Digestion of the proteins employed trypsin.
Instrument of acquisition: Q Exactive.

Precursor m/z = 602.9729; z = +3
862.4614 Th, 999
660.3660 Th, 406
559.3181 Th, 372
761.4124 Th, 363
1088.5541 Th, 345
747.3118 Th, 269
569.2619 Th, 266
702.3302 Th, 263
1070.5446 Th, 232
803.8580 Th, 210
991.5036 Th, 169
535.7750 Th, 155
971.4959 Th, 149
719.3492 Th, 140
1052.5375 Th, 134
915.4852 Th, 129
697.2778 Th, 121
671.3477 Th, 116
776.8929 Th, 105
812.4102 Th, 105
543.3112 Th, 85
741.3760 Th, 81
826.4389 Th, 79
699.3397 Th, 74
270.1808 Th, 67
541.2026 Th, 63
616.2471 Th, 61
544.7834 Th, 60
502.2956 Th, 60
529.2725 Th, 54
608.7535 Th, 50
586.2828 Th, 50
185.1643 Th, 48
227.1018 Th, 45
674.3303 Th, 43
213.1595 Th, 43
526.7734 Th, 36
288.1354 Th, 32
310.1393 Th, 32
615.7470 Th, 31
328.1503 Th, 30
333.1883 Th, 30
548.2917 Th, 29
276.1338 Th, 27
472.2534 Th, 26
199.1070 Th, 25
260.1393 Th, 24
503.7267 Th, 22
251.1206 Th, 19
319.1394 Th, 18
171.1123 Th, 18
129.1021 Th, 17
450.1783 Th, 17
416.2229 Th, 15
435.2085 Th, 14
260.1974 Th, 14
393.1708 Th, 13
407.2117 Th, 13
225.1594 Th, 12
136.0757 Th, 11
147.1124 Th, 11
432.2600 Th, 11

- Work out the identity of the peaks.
  147.11 = y1 +K | 260.20 = y2 +L | 502.30 = y5 +GNA | 559.32 = y6 +G | 660.37 = y7 +T | 761.41 = y8 +T | 862.46 = y9 +T | 991.50 = y10 +E | 1088.55 = y11 +P | 544.78 = y11 2+ | 171.11 = b2 +IG | 270.18 = b3 +V | 548.29 = b5 +MF | 719.35 = b7 +GN | 129.10 = y1-H2O | 1070.54 = y11-H2O | 535.78 = y11-H2O 2+ | 702.33 = b7-NH3 | 199.11 = int(PE-CO) | 227.10 = int(PE) | 288.14 = int(GVM) | 310.14 = int(PET-H2O) | 319.14 = int(FGN) | 328.15 = int(PET) | 435.21 = int(GVMF) | 450.18 = int(MFGN)

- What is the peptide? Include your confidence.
  IGVMFGNPETTTGGNALK - 0.99

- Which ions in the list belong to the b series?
  b2, b3, b5 and b7.

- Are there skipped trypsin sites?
  No missed cleavages.

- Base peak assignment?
  m/z 862.4614 corresponds to y9, i.e. the last 9 residues (TTTGGNALK), charge 1+.

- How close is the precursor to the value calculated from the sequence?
  Taking 602.9733 as the calculated m/z, the error equals -0.7 ppm.